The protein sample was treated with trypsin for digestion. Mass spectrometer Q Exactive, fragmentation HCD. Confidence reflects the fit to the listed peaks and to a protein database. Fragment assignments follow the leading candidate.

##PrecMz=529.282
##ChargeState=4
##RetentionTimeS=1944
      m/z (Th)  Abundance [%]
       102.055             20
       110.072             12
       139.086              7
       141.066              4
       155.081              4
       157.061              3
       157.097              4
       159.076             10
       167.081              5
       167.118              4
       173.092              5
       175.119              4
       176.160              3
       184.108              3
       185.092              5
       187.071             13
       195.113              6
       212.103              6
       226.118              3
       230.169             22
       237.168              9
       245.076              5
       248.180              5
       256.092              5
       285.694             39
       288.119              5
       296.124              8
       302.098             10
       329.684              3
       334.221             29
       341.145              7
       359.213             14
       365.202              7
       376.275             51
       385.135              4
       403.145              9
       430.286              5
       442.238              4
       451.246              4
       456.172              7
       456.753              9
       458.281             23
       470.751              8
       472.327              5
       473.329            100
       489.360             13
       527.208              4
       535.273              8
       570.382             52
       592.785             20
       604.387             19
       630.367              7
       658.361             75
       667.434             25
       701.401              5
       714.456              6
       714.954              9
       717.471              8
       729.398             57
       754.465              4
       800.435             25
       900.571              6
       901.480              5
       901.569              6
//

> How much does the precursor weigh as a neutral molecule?
It comes to 2113.099 Da, via (m/z − 1.00728) × 4.

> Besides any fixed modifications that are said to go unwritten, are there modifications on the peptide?
Yep: a TMT 6/10/11-plex tag on the N-terminus and a TMT 6/10/11-plex tag on K17.

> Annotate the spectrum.
376.275 = y1 +K(tmt), 473.329 = y2 +P, 237.168 = y2 2+, 570.382 = y3 +P, 285.694 = y3 2+, 667.434 = y4 +P, 334.221 = y4 2+, 754.465 = y5 +S, 359.213 = b1 +(tmt)-E, 458.281 = b2 +V, 658.361 = b4 +AE, 729.398 = b5 +A, 800.435 = b6 +A, 901.480 = b7 +T, 430.286 = a2, 630.367 = a4, 701.401 = a5, 141.066 = internal TG-H2O, 155.081 = internal AT-H2O, 157.097 = internal SP-CO, 159.076 = internal TG, 167.081 = internal SP-H2O, 167.118 = internal PP-CO, 173.092 = internal AT, 185.092 = internal SP, 187.071 = internal GE, 195.113 = internal PP, 245.076 = internal ED, 288.119 = internal TGE, 302.098 = internal GED, 403.145 = internal TGED, 102.055 = imm(E), 230.169 = whole tag

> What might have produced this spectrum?
#1 (tmt)-EVAEAATGEDASSPPPK(tmt) | 99%

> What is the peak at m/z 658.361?
Assignment for m/z 658.361: b4, i.e. the first 4 residues (EVAE), charge 1+.

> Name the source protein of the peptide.
Synaptic vesicle membrane protein VAT-1 homolog (VAT1, Q99536), residues 6 to 22.

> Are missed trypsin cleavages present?
It has none.

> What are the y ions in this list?
y1, y2, y3, y4 and y5.